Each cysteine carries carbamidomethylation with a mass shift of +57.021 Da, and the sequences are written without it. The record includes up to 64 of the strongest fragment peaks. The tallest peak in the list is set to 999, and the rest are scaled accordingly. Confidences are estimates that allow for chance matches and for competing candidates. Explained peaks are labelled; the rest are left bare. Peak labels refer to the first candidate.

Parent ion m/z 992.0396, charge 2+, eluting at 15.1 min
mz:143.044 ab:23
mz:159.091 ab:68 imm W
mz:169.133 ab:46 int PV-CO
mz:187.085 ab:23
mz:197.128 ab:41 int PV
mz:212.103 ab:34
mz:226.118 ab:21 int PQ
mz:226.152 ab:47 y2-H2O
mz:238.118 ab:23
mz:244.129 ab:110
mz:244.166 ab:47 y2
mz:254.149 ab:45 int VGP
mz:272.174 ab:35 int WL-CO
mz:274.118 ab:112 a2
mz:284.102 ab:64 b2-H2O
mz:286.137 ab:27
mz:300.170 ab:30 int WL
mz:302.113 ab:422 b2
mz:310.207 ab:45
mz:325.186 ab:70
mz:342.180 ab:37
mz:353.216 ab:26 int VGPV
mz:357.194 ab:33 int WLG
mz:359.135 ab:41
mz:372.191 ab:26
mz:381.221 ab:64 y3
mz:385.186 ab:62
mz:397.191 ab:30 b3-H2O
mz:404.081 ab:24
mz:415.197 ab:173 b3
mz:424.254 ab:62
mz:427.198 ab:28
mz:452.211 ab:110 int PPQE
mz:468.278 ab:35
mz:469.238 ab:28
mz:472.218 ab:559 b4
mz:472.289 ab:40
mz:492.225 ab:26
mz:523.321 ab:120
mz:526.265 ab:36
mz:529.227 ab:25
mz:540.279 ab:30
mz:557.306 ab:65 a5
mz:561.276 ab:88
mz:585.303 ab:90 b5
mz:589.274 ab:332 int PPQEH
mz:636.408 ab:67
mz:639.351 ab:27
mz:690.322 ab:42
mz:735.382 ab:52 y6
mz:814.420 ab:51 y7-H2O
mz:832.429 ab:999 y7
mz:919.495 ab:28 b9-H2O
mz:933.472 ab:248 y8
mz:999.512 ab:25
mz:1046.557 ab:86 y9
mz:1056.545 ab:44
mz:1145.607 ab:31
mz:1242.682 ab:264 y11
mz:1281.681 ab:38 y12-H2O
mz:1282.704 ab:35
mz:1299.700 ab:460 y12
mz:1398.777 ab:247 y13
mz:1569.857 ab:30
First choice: DWLGIVGPVLTPPQEHPK
P(correct): 99%
Runners-up: none in contention
Mods: none | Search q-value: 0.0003 | Order taken from the database: D1-W2, P8-V9, P13-E15, P17-K18

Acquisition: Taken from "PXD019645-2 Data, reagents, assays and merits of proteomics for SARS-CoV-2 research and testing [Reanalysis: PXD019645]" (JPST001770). Protease: trypsin. Data were collected on Orbitrap Fusion Lumos.